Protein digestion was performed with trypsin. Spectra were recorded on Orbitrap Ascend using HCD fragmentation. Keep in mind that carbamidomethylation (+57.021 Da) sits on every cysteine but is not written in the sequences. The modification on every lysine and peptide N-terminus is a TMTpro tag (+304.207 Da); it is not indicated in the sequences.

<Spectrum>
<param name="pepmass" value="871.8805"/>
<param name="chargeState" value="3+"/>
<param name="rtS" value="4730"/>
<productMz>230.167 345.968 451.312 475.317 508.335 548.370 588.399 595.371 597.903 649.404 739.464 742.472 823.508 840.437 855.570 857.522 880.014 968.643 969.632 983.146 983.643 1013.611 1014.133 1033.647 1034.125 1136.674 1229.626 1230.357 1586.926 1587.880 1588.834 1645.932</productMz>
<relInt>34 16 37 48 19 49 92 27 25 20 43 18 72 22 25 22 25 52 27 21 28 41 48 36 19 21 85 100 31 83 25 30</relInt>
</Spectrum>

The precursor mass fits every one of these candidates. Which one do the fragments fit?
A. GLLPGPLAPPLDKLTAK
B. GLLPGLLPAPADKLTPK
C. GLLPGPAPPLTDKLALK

GLLPGLLPAPADKLTPK (B).

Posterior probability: 99%
Peak labels: y1 451.312, b2 475.317, y2 548.370, b3 588.399, y5++ 597.903, y3 649.404, y8++ 739.464, b5 742.472, y10++ 823.508, b6 855.570, b7 968.643, y14++ 1013.611, b15++ 1033.647